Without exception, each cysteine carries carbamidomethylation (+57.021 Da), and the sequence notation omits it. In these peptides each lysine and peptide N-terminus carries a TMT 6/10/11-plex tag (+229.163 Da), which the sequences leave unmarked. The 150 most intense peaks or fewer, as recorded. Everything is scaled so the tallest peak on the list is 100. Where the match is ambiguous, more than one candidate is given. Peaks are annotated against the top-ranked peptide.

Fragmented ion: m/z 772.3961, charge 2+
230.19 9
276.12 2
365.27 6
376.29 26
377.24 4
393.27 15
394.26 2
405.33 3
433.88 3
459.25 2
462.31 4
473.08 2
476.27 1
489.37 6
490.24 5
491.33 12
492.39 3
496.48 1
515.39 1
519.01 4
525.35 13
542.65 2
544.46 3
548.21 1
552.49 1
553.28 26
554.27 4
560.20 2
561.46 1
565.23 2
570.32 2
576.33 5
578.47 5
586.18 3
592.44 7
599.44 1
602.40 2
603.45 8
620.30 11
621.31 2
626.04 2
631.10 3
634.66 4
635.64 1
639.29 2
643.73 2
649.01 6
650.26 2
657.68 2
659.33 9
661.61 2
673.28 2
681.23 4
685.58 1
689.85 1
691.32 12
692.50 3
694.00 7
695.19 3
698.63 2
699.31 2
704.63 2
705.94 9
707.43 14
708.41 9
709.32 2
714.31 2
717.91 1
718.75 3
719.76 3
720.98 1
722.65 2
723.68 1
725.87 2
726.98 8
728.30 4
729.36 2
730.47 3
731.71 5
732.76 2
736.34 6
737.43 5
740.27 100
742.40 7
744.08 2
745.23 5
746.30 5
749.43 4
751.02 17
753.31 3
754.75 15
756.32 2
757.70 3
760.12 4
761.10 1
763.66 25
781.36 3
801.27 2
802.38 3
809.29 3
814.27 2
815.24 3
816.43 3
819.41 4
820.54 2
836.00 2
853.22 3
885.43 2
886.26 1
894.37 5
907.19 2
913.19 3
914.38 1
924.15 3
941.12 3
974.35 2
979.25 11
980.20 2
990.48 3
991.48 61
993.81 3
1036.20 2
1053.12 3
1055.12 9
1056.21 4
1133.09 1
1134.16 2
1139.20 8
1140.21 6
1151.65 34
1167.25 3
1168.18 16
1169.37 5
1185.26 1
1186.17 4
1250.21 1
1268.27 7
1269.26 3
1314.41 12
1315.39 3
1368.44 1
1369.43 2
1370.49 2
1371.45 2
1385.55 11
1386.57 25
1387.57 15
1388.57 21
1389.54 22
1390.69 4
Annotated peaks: 376.29: y1, 489.37: y2, 603.45: y3, 894.37: y5, 991.48: y6, 1151.65: y7, 393.27: b1, 553.28: b2, 781.36: b4, 365.27: a1, 525.35: a2, 377.24: y1 13C, 394.26: b1 13C, 554.27: b2 13C
Likeliest peptide: YCPMCNIK
Probability correct: 99%
Molecular formula: C61[13C]8H112N14[15N]2O17S3
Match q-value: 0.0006
Order not shown by the fragments: none

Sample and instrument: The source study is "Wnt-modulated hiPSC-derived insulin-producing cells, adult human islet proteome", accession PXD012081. The sample analysed here came from Homo sapiens. Sample details: run type: fraction series; material: hiPSC-derived pancreatic endocrine cells and adult pancreatic islets (mixed in TMT pool); extract: basic pH reversed-phase peptide fraction. The proteins underwent trypsin digestion. Fragmentation by CID; spectra measured on Orbitrap Fusion. MS2 resolution: low (0.5 m/z tolerance).